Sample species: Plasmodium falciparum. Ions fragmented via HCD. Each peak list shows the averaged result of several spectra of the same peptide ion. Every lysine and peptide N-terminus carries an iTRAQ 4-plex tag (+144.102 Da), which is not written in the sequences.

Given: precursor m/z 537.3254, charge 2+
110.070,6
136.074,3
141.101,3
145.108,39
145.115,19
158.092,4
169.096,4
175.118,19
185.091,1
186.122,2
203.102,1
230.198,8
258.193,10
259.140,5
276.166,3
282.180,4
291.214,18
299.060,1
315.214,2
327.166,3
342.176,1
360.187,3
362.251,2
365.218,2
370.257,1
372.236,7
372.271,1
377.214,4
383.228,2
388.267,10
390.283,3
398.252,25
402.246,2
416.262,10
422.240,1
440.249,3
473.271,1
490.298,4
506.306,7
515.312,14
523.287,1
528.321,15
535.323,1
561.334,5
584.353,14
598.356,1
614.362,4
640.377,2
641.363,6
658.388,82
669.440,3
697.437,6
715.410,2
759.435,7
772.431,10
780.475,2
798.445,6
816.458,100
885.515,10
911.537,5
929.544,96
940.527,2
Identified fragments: 175.118 -> y1; 276.166 -> y2; 377.214 -> y3; 490.298 -> y4; 561.334 -> y5; 658.388 -> y6; 759.435 -> y7; 816.458 -> y8; 258.193 -> b1; 315.214 -> b2; 416.262 -> b3; 584.353 -> b5; 697.437 -> b6; 158.092 -> y1-NH3; 259.140 -> y2-NH3; 360.187 -> y3-NH3; 473.271 -> y4-NH3; 640.377 -> y6-H2O; 641.363 -> y6-NH3; 798.445 -> y8-H2O; 398.252 -> b3-H2O; 780.475 -> b7-H2O; 230.198 -> a1; 388.267 -> a3; 669.440 -> a6; 528.321 -> p-H2O²⁺; 141.101 -> int(PA-CO); 169.096 -> int(PA); 185.091 -> int(TT-H2O); 203.102 -> int(TT); 282.180 -> int(PAL); 327.166 -> int(GTPA); 383.228 -> int(TPAL); 145.108 -> intact tag
Proposed sequence: IGTPALTTR (prob. 99%)
Explained intensity: 65%; Backbone bonds with an ion: 8 of 8; From protein: Serine hydroxymethyltransferase (SHMT, Q8I566); Organism: Plasmodium falciparum; Order taken from the database: none